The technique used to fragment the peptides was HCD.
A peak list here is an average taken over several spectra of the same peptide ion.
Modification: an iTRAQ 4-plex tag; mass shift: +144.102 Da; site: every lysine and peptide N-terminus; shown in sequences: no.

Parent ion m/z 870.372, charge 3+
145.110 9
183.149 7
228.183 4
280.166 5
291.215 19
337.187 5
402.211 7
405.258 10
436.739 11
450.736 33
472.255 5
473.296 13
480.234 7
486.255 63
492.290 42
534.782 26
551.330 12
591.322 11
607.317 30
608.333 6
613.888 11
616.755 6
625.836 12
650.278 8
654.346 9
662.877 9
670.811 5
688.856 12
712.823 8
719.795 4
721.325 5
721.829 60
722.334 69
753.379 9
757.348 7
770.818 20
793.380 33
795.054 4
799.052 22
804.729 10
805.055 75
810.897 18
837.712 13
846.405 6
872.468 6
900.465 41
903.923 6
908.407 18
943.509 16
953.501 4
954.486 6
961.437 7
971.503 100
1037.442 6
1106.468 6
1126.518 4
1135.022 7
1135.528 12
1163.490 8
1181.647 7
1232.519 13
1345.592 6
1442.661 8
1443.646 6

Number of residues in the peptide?
It contains 21 residues.

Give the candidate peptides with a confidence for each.
* TARPNSEAPLS[+79.9663]GS[+79.9663]EDADDSNK (prob. 0.99)

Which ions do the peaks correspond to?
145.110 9 tag ion
183.149 7 unassigned
228.183 4 unassigned
280.166 5 unassigned
291.215 19 y1
337.187 5 unassigned
402.211 7 unassigned
405.258 10 y2
436.739 11 unassigned
450.736 33 b7²⁺
472.255 5 unassigned
473.296 13 b3
480.234 7 unassigned
486.255 63 b8²⁺
492.290 42 y3
534.782 26 b9²⁺
551.330 12 unassigned
591.322 11 b10²⁺
607.317 30 y4
608.333 6 unassigned
613.888 11 unassigned
616.755 6 unassigned
625.836 12 b11-H3PO4²⁺
650.278 8 unassigned
654.346 9 b12-H3PO4²⁺
662.877 9 unassigned
670.811 5 unassigned
688.856 12 unassigned
712.823 8 unassigned
719.795 4 unassigned
721.325 5 unassigned
721.829 60 unassigned
722.334 69 unassigned
753.379 9 unassigned
757.348 7 unassigned
770.818 20 y13-H3PO4²⁺
793.380 33 y6
795.054 4 unassigned
799.052 22 unassigned
804.729 10 unassigned
805.055 75 unassigned
810.897 18 unassigned
837.712 13 precursor-H3PO4³⁺
846.405 6 unassigned
872.468 6 a7
900.465 41 b7
903.923 6 unassigned
908.407 18 y7
943.509 16 a8
953.501 4 b8-H2O
954.486 6 unassigned
961.437 7 unassigned
971.503 100 b8
1037.442 6 y8
1106.468 6 y9-H3PO4
1126.518 4 unassigned
1135.022 7 unassigned
1135.528 12 unassigned
1163.490 8 y10-H3PO4
1181.647 7 b10
1232.519 13 unassigned
1345.592 6 unassigned
1442.661 8 unassigned
1443.646 6 unassigned

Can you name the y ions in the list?
y1, y2, y3, y4, y6, y7 and y8.

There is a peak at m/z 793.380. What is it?
m/z 793.380 represents y6, namely the last 6 residues (ADDSNK), charge 1+.

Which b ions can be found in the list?
b3, b7, b8, b9 and b10.

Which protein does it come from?
Eukaryotic translation initiation factor 5B (Eif5b, Q05D44), residues 127 to 147.